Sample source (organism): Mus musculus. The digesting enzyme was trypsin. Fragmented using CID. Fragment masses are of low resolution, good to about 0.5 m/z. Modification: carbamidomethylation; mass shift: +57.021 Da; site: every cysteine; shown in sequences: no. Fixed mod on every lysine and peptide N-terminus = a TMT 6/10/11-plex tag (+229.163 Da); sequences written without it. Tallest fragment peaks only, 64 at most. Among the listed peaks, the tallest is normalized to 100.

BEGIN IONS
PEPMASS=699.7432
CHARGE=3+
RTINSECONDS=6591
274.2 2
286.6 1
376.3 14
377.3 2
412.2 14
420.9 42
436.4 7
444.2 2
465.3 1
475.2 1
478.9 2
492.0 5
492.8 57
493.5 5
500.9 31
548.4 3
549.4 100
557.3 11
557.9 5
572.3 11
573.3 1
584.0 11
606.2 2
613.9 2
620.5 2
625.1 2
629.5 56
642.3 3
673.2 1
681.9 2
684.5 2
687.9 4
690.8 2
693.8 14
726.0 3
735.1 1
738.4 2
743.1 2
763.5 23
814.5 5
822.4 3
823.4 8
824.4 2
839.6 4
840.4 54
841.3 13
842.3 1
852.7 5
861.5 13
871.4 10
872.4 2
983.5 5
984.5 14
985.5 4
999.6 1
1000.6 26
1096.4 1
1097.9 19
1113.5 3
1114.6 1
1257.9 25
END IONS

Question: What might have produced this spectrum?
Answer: TVAEALGILCPNGPVK
Chance of being right: 99%
Alternatives: none close

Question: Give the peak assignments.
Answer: y1 = 376.3, y3 = 572.3, y6 = 840.4, y6++ = 420.9, y7 = 1000.6, y7++ = 500.9, y8 = 1113.5, y8++ = 557.3, y9++ = 613.9, y10++ = 642.3, b6 = 814.5, b7 = 871.4, b8 = 984.5, b8++ = 492.8, b9 = 1097.9, b9++ = 549.4, b13++ = 763.5, b15++ = 861.5, y6-H2O = 822.4, y6-NH3 = 823.4, y7-NH3 = 983.5, b2-H2O = 412.2, b15-H2O++ = 852.7, y4 or b10++ = 629.5, precursor-H2O+++ = 693.8, y1 iso1 = 377.3, y3 iso1 = 573.3, y6-NH3 iso1 = 824.4, y6 iso1 = 841.3, b7 iso1 = 872.4, b8 iso1 = 985.5, y8 iso1 = 1114.6

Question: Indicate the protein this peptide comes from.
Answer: Beta-galactosidase (Glb1, P23780), residues 385 to 400; number of other genes with the same peptide: 2.